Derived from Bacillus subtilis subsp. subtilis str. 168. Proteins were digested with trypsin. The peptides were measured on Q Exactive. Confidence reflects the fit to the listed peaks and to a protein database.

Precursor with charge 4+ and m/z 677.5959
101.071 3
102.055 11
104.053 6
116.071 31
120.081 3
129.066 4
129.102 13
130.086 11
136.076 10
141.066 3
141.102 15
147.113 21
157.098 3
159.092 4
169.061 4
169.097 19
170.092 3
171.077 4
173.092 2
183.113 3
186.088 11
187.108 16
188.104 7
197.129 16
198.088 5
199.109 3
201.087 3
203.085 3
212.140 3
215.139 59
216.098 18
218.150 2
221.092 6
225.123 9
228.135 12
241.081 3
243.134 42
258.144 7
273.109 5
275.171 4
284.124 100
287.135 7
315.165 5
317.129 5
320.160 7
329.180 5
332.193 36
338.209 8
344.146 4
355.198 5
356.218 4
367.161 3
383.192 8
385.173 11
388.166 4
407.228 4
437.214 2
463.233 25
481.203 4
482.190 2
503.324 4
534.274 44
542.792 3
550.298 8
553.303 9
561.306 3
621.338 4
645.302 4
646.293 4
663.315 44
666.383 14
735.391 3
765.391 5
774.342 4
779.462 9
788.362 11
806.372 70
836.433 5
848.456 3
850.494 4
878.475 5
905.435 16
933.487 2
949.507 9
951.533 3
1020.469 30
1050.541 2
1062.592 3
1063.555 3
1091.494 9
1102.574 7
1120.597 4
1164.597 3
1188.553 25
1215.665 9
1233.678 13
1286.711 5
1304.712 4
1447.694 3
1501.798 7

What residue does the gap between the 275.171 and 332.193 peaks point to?
The observed gap, 57.022, agrees with the residue mass of glycine (G), 57.021.

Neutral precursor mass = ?
2706.354 Da, calculated as (m/z − 1.00728) × 4.

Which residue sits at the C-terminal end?
Lysine, K.

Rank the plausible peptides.
ELLNTLADHLLANTPADVE(me)EAMGQK, fairly high

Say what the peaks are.
int. PAD: 284.124
y7: 806.372
a2: 215.139
y6: 663.315
y5: 534.274
b2: 243.134
y3: 332.193
y9: 1020.469
y4: 463.233
y11: 1188.553
y1: 147.113
int. PA: 169.097
int. NT: 216.098
y8: 905.435
int. PA-CO: 141.102
b6-H2O: 666.383
b11: 1233.678
y1-H2O: 129.102
int. LN: 228.135
int. TPAD: 385.173
int. AN: 186.088
a1: 102.055
y7-H2O: 788.362
y1-NH3: 130.086
b11-H2O: 1215.665
y10: 1091.494
b5-H2O: 553.303
b2-H2O: 225.123
int. PADV: 383.192
b3-H2O: 338.209
int. NT-CO: 188.104
int. ANT: 287.135
b10-H2O: 1102.574
b14-H2O: 1501.798
y2-NH3: 258.144
imm. M: 104.053
int. E(me)E: 273.109
y3-NH3: 315.165
int. LNT: 329.180
b12-H2O: 1286.711
int. NT-H2O: 198.088
int. MGQ: 317.129
y2: 275.171
b10: 1120.597
int. E(me)EA: 344.146
y12^2+: 645.302
b12: 1304.712
b3: 356.218
y6-NH3: 646.293
int. AMGQ: 388.166
int. TP: 199.109
imm. Q: 101.071
int. EA: 201.087
int. AM: 203.085
int. LADH: 437.214
int. EA-CO: 173.092

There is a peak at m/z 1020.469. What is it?
Peak m/z 1020.469 -> y9: the last 9 residues (DVEEAMGQK), charge 1+.

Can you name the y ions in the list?
y1, y2, y3, y4, y5, y6, y7, y8, y9, y10, y11 and y12.

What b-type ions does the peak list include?
b2, b3, b10, b11 and b12.

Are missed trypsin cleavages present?
It has none.